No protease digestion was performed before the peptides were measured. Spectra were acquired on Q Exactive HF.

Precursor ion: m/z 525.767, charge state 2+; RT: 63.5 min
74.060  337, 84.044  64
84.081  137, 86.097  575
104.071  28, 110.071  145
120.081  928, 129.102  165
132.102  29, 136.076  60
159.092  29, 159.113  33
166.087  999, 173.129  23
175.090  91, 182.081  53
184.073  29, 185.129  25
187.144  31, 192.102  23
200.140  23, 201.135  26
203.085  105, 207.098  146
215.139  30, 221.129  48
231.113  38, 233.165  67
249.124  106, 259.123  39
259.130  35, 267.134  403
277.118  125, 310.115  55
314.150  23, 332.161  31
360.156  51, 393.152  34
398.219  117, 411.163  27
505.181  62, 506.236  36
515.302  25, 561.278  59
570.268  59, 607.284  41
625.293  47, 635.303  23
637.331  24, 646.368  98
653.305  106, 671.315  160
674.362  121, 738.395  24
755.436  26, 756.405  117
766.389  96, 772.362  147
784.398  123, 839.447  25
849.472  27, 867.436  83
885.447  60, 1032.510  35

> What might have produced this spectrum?
FLHGDTLTF
Posterior probability: 0.99
Other contenders: none in contention

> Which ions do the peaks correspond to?
166.09 -> y1, 120.08 -> immonium F, 86.10 -> immonium L/I, 267.13 -> y2, 74.06 -> immonium T, 671.32 -> b6, 772.36 -> y7-H2O, 110.07 -> immonium H, 784.40 -> b7, 398.22 -> b3, 756.41 -> a7, 249.12 -> y2-H2O, 766.39 -> b7-H2O, 867.44 -> b8-H2O, 233.17 -> a2, 885.45 -> b8, 570.27 -> b5, 310.12 -> internal HGD, 187.14 -> internal TL-CO, 215.14 -> internal TL, 411.16 -> internal HGDT, 635.30 -> y6-H2O

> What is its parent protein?
CUB and sushi domain-containing protein 1 (CSMD1, Q96PZ7, Homo sapiens), residues 543 to 551.